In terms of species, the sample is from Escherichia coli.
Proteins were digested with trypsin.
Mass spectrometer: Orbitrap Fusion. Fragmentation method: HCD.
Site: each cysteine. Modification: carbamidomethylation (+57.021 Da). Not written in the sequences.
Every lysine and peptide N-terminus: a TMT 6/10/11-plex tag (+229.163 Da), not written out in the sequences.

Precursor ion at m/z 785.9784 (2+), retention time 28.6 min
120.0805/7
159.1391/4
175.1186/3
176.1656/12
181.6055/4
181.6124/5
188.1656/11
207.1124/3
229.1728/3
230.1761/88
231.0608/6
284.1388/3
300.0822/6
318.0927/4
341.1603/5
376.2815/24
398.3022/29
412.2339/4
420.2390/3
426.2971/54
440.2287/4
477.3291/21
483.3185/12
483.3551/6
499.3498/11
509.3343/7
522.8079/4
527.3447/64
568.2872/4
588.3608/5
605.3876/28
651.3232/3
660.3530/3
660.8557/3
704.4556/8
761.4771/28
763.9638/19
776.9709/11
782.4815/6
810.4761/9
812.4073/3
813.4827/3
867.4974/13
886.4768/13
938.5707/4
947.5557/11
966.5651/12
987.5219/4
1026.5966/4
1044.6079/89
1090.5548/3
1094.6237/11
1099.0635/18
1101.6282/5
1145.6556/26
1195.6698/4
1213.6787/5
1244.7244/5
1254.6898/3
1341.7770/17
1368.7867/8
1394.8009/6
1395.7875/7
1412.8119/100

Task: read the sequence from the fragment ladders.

The precursor ion at m/z 785.9784 carries charge 2+, so its neutral mass is 1569.942 Da.

y ladder as read from the C-terminus, with water plus a proton (19.018) as the base:
y1 376.2815: +357.2637 = K(+229.16)
y2 477.3291: +101.0476 = T
y3 605.3876: +128.0585 = Q
y4 704.4556: +99.0680 = V
y5 761.4771: +57.0215 = G
y6 947.5557: +186.0786 = W
y7 1044.6079: +97.0522 = P
y8 1145.6556: +101.0477 = T
y9 1244.7244: +99.0688 = V
The gap from the last y ion to the whole peptide (MH+) is 326.23, which corresponds to P with the terminal +229.16

Beginning at a proton (1.007), read the b ions from the N-terminus:
b2 426.2971: +425.2898 = a gap that could be P + V, after taking off the terminal +229.16
b3 527.3447: +101.0476 = T
b5 810.4761: +283.1314 = a gap that could be P + W
b6 867.4974: +57.0213 = G
b7 966.5651: +99.0677 = V
b8 1094.6237: +128.0586 = Q
b9 1195.6698: +101.0461 = T
Mass difference, last b ion to MH+ minus H2O: 357.27 = K(+229.16)

Peptide match PVTPWGVQTK; calc. mass 1569.928 Da.

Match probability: 99%
Peaks accounted for: 284.1388 is internal PW, 341.1603 is internal PWG, 376.2815 is y1, 398.3022 is a2, 426.2971 is b2, 440.2287 is internal PWGV, 477.3291 is y2, 499.3498 is a3, 509.3343 is b3-H2O, 522.8079 is y7++, 527.3447 is b3, 568.2872 is internal PWGVQ, 588.3608 is y3-NH3, 605.3876 is y3, 704.4556 is y4, 761.4771 is y5, 776.9709 is parent-H2O++, 782.4815 is a5, 810.4761 is b5, 867.4974 is b6, 938.5707 is a7, 947.5557 is y6, 966.5651 is b7, 1026.5966 is y7-H2O, 1044.6079 is y7, 1094.6237 is b8, 1145.6556 is y8, 1195.6698 is b9, 1244.7244 is y9